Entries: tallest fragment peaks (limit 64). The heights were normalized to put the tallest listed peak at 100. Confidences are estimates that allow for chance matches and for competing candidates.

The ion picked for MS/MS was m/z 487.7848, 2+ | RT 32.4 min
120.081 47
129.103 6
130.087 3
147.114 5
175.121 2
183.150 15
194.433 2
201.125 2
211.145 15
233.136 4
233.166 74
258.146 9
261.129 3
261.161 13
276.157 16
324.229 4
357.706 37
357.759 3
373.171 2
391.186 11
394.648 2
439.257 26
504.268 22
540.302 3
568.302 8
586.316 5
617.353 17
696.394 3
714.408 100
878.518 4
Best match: FIPLLDEK, 99%
Modified residues: none
Chemical formula: C47H75N9O13
Monoisotopic mass: 973.5484 Da
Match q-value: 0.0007
Order not fixed by the main ion series: F1-I2
Peak identities: {"120.081": "imm F", "129.103": "y(1)-18", "130.087": "y(1)-17", "147.114": "y(1)", "183.150": "int IP-28", "211.145": "int IP", "233.166": "a(2)", "258.146": "y(2)-18", "261.161": "b(2)", "276.157": "y(2)", "324.229": "int IPL", "357.706": "y(6)^2+", "373.171": "y(3)-18", "391.186": "y(3)", "439.257": "int PLLD", "504.268": "y(4)", "568.302": "int PLLDE", "617.353": "y(5)", "696.394": "y(6)-18", "714.408": "y(6)"}

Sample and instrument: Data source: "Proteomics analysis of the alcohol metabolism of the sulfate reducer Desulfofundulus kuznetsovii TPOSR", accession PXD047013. Source organism: Desulfofundulus sp. TPOSR. Sample conditions: strain: TPOSR (DSM 110707); genome: GCF_011393055.1; material: cells; treatment: lactate (20 mM) as electron donor; time: mid-exponential phase. Peptides were produced with trypsin as the protease. These are HCD spectra acquired on Orbitrap Exploris 480.